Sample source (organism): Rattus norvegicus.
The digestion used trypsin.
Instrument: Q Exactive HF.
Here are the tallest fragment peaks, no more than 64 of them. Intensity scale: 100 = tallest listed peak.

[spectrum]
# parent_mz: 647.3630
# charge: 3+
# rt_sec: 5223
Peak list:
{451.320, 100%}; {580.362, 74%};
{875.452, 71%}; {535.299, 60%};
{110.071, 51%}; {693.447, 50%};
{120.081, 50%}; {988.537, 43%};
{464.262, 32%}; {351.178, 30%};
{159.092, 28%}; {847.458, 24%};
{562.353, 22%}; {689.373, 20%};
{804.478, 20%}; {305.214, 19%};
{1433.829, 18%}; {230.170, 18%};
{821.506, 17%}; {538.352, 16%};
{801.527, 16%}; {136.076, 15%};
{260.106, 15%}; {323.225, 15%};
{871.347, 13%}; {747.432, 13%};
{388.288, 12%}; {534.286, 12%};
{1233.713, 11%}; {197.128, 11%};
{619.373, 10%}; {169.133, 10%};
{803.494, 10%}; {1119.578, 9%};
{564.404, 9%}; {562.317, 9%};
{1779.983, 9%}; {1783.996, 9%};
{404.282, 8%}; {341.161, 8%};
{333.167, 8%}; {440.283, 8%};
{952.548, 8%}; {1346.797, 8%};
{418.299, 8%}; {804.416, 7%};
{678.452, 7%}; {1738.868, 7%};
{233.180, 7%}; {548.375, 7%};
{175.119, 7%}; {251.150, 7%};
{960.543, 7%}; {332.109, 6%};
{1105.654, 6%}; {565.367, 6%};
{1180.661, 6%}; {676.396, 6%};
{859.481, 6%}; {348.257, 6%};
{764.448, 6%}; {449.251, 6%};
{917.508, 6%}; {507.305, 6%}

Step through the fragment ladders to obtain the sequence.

The uncharged mass of the precursor at m/z 647.3630 (3+) is 1939.067 Da.

y ions read from the C-terminal end; the starting point is water plus a proton (19.018):
y1 451.320: +432.302 = K(+304.21)
y2 580.362: +129.042 = E
y3 693.447: +113.085 = L/I
y4 821.506: +128.059 = Q
y5 952.548: +131.042 = M
Delta mass, final y ion to intact peptide (MH+): 987.53 = an unresolved gap

From a start of one proton (1.007), the b ions read from the N-terminal end:
b? 351.178: +350.171 = an unresolved gap
b? 464.262: +113.084 = L/I
b? 535.299: +71.037 = A
b? 689.373: +154.074 = a gap that could be G + P
b? 875.452: +186.079 = W
b? 988.537: +113.085 = L/I
b? 1119.578: +131.041 = M

Putting the steps together: (350.171 Da)LA(154.074 Da)WLMQLEK(+304.21). This is not a full sequence. Any L could be I.

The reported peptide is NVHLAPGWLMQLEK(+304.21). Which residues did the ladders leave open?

NVH accounts for the 350.171 gap (calc. 350.170).
PG accounts for the 154.074 gap (calc. 154.074).
Peptide mass: 1939.067 Da (calculated).

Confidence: high
Annotated peaks:
110.071: imm H
159.092: imm W
251.150: int(HL)
260.106: int(MQ)
305.214: cleaved tag
333.167: b3-H2O
341.161: int(PGW)
351.178: b3
451.320: y1
464.262: b4
507.305: a5
535.299: b5
562.353: y2-H2O
580.362: y2
689.373: b7
693.447: y3
803.494: y4-H2O
804.478: y4-NH3
821.506: y4
847.458: a8
875.452: b8
952.548: y5
960.543: a9
988.537: b9
1119.578: b10